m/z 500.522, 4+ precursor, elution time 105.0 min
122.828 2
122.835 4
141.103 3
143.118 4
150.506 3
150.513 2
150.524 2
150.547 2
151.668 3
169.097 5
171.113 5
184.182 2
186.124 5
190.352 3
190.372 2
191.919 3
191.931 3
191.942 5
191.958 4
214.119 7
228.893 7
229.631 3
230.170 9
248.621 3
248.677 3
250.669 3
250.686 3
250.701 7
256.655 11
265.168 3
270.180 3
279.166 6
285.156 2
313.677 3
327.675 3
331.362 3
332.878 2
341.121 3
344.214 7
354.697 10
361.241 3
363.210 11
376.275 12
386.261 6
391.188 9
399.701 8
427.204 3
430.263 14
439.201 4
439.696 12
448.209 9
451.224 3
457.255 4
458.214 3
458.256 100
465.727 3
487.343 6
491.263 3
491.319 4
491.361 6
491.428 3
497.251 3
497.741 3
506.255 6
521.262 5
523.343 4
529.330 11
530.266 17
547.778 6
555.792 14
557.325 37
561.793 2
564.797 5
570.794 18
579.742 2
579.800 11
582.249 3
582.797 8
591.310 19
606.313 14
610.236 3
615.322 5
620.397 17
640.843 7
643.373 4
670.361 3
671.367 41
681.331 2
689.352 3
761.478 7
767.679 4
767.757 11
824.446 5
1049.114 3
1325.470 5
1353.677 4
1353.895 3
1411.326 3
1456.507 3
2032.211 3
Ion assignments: int VA-CO (143.12), int VA (171.11), int NV-CO (186.12), int NV (214.12), intact tag (230.17), int VAV (270.18), int NVA (285.16), b2 (344.21), y1 (376.28), a3 (430.26), b3 (458.26), y7-H2O++ (521.26), y2 (523.34), a4 (529.33), y7++ (530.27), b4 (557.33), y8-H2O++ (570.79), y8++ (579.80), y9-H2O++ (606.31), y9++ (615.32), y3 (620.40), a5 (643.37), b5 (671.37), b7-NH3 (824.45)
ID: (tmt)-GGNVNVAVVNDSPFK(tmt) + an aluminium ion in place of three protons (+23.958 Da) (site open)
Conf.: 0.90
Precursor neutral mass: 1998.059 Da

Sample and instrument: The sample was prepared from Lacticaseibacillus rhamnosus. The sample: strain: BS-Pro-8 (KCTC 15876BP); material: bacterial vesicles (extracellular vesicles and cell-derived vesicles, pooled); method: TMT 6-plex, nano-LC C18, Orbitrap Exploris 480; tmt channels: extracellular vesicles and cell-derived vesicles. The peptides result from digestion with trypsin. The method of fragmentation was HCD.